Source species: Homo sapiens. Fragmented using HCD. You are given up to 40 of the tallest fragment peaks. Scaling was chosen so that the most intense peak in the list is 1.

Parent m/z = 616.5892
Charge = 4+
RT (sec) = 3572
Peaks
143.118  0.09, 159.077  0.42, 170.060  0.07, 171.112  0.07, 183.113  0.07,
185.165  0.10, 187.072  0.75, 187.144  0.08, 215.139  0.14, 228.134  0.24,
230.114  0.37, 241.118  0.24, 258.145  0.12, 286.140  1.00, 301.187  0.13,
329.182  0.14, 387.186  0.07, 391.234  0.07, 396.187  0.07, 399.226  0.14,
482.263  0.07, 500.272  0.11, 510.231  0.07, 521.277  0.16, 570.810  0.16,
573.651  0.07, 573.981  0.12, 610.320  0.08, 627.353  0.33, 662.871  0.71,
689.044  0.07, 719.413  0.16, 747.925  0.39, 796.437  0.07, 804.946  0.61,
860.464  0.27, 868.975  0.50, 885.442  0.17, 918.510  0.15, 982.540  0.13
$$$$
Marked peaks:
| m/z | ion |
|---|---|
| 143.118 | AV-CO internal |
| 159.077 | a2+ |
| 171.112 | AV internal |
| 187.072 | b2+ |
| 187.144 | LT-CO internal |
| 215.139 | LT internal |
| 228.134 | VQ internal |
| 230.114 | TGA internal |
| 258.145 | a3+ |
| 286.140 | b3+ |
| 329.182 | TGAV internal |
| 399.226 | b4+ |
| 482.263 | b5-H2O+ |
| 500.272 | b5+ |
| 521.277 | y9++ |
| 570.810 | y10++ |
| 610.320 | b7-H2O+ |
| 627.353 | y11++ |
| 662.871 | y12++ |
| 689.044 | y20+++ |
| 719.413 | y13++ |
| 747.925 | y14++ |
| 796.437 | y15-NH3++ |
| 804.946 | y15++ |
| 860.464 | y16-NH3++ |
| 868.975 | y16++ |
| 885.442 | y8+ |
| 918.510 | y17++ |
| 982.540 | y19++ |
Call: DAVLTGAVQNGLALVRPPGHHGQR
Estimated confidence: near certain, 99%
Also possible: none found
PTMs: none
Precursor error: +0.9 ppm
Matched intensity: 88%
Cleavages seen: 14 of 23
Protein: Polyamine deacetylase HDAC10 (HDAC10, Q969S8)
Position in protein: 115-138
Taxon: Homo sapiens
Neutral mass: 2462.328 Da